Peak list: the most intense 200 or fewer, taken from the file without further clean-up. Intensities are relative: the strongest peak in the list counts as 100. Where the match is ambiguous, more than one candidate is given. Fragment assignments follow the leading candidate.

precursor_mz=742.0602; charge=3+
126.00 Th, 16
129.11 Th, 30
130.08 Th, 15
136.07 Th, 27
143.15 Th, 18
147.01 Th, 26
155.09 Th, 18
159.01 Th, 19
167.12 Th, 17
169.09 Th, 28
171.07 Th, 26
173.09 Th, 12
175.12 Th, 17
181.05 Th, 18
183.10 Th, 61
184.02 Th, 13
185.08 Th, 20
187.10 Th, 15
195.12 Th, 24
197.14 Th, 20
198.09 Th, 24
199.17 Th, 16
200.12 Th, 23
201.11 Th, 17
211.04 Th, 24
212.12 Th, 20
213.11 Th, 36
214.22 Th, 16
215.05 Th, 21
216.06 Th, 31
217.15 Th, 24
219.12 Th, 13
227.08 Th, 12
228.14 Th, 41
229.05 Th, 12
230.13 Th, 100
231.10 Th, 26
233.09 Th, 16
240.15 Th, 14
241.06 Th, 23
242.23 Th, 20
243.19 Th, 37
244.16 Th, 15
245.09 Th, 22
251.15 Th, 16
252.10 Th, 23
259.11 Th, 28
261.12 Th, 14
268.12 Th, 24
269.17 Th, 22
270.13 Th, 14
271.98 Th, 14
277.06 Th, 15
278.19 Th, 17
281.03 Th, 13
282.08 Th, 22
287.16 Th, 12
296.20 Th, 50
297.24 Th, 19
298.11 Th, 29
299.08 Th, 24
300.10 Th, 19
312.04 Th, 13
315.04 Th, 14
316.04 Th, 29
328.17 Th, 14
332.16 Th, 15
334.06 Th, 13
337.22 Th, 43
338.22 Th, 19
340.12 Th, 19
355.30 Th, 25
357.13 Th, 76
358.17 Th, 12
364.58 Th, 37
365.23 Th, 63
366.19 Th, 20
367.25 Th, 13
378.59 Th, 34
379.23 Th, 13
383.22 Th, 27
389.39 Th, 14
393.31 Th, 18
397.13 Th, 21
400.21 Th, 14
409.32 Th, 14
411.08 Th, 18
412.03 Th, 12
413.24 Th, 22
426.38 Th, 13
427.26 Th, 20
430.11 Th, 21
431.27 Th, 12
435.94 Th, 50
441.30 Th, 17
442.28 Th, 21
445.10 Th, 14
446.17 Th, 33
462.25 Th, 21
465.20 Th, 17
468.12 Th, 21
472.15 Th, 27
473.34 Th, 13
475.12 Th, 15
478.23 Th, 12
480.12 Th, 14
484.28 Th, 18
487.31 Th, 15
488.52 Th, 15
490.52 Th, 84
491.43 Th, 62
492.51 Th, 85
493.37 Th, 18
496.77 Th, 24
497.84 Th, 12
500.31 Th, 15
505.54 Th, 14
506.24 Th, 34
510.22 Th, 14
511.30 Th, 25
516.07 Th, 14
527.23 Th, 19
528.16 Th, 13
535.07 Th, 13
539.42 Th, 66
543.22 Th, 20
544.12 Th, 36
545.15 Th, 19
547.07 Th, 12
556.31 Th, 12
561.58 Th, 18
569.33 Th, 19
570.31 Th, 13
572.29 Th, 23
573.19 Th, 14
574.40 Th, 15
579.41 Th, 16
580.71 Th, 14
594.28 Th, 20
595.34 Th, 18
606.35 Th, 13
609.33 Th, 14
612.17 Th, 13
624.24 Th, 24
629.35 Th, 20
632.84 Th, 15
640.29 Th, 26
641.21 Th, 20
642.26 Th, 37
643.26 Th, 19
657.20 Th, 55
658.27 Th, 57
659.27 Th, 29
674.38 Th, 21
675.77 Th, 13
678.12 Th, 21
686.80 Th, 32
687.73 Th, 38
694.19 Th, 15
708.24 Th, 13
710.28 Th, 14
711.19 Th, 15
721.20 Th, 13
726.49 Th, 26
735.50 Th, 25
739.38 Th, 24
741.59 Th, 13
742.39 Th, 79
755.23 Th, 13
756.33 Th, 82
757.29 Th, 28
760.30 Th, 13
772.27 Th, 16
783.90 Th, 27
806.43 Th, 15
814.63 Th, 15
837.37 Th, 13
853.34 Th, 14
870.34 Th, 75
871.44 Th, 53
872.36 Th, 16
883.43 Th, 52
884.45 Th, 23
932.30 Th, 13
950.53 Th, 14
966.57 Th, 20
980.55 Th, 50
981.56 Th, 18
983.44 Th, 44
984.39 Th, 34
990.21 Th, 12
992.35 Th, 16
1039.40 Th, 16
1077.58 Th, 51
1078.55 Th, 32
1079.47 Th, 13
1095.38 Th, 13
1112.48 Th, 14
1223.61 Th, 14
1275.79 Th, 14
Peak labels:
- 147.01: y1 +K
- 357.13: y3 +PL
- 572.29: y5 +SQ
- 883.43: y8 +PVD
- 980.55: y9 +P
- 1077.58: y10 +P
- 539.42: y10++
- 686.80: y13++ +PPT
- 735.50: y14++ +P
- 783.90: y15++ +P
- 296.20: b3 +[Gln->pyro-Glu]-QIA
- 383.22: b4 +S
- 511.30: b5 +Q
- 658.27: b6 +F
- 574.40: b11++
- 870.34: b17++
- 983.44: b19++ +QP
- 129.11: y1-H2O
- 640.29: b6-H2O
- 197.14: a2
- 268.12: a3
- 243.19: y4++ or y2-NH3
- 358.17: y3 isotope
- 659.27: b6 isotope
- 884.45: y8 isotope
- 981.56: y9 isotope
- 1078.55: y10 isotope
Rank 1: [Gln->pyro-Glu]-QIASQFPPPPTPPPVDSQPLK, 0.99
PTMs: cyclisation to pyroglutamate on the N-terminus | Molecular formula: C104H158N24O30 | Calculated monoisotopic mass: 2223.1576 Da | Share of listed intensity explained: 20% | Backbone bonds with an ion: 14 of 20 | Measured neutral mass: 2223.159 Da | Stretches of unproven order: Q1-A3, P9-T11, P14-D16

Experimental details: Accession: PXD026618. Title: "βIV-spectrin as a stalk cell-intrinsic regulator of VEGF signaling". Sampled organism(s): Mus musculus. The study asks how the cytoskeletal protein betaIV-spectrin regulates sprouting angiogenesis and VEGF receptor 2 signaling. Proteomes and phosphoproteomes of control and betaIV-spectrin knockdown (shRNA) mouse embryonic endothelial cells were compared by label-free LC-MS/MS. Sample details: material: endothelial cells. The mass spectrometer used for acquisition was Orbitrap Fusion Lumos. MS2 resolution: low (0.5 m/z tolerance).